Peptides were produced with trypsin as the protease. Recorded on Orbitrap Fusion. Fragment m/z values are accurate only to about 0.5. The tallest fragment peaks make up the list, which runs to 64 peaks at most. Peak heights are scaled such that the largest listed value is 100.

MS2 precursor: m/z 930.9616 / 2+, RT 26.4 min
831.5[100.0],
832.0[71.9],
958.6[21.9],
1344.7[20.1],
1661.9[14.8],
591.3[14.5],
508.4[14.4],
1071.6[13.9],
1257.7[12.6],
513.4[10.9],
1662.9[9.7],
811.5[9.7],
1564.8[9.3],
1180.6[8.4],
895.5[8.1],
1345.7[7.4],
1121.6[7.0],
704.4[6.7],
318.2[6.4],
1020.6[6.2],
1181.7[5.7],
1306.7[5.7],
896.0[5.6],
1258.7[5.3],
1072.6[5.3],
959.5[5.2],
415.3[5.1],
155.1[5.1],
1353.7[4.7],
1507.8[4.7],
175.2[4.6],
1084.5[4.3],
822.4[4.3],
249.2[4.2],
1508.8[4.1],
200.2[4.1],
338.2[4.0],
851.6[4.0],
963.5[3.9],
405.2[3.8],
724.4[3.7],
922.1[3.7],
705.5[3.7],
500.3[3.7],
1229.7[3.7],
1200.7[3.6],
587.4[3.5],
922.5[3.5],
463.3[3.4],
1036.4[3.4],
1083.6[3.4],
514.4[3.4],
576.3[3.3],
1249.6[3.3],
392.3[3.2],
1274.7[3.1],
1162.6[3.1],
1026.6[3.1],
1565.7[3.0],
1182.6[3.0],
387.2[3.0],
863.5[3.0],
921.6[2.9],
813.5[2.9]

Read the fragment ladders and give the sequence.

The precursor has m/z 930.9616 and charge 2+, which gives a neutral mass of 1859.909 Da.

y ladder from the C-terminus, baseline water + proton = 19.018:
y1 175.2: +156.2 = R
y2 338.2: +163.0 = Y
y4 508.4: +170.2 = a gap (could be A + V, or G + L/I, in either order)
y6 724.4: +216.0 = a gap (could be D + T, or E + S, in either order)
y7 811.5: +87.1 = S
y8 958.6: +147.1 = F
y9 1071.6: +113.0 = L/I
y10 1200.7: +129.1 = E
y11 1257.7: +57.0 = G
y12 1344.7: +87.0 = S
y13 1507.8: +163.1 = Y
y14 1564.8: +57.0 = G
y15 1661.9: +97.1 = P
Remainder from the last y ion to MH+: 199.0 = a gap (could be A + K/Q, in either order)

b ions, from the N-terminus, starting at a proton (1.007):
b2 200.2: +199.2 = a gap (could be A + K/Q, in either order)
b? 1353.7: +1153.5 = unidentified residues

Reading, N- to C-terminus: (199.2 Da)PGYSGELFS(216.0 Da)(170.2 Da)YR (unresolved stretches are given as masses). Mass does not tell L from I, so L stands for either.

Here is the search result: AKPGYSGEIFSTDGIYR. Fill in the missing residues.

AK weighs 199.132, for the gap of 199.2.
TD weighs 216.075, for the gap of 216.0.
GI weighs 170.106, for the gap of 170.2.
The peptide's calculated mass is 1859.905 Da.

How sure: 99%
Marked peaks: 175.2 is y1, 338.2 is y2, 508.4 is y4, 724.4 is y6, 811.5 is y7, 958.6 is y8, 1071.6 is y9, 1200.7 is y10, 1257.7 is y11, 1344.7 is y12, 1507.8 is y13, 1564.8 is y14, 1661.9 is y15, 831.5 is y15²⁺, 895.5 is y16²⁺, 200.2 is b2, 1353.7 is b13, 500.3 is b5-NH3, 587.4 is b6-NH3, 576.3 is a6, 922.1 is prec-H2O²⁺, 959.5 is y8 iso1, 1072.6 is y9 iso1, 1258.7 is y11 iso1, 1345.7 is y12 iso1, 1508.8 is y13 iso1, 1565.7 is y14 iso1, 1662.9 is y15 iso1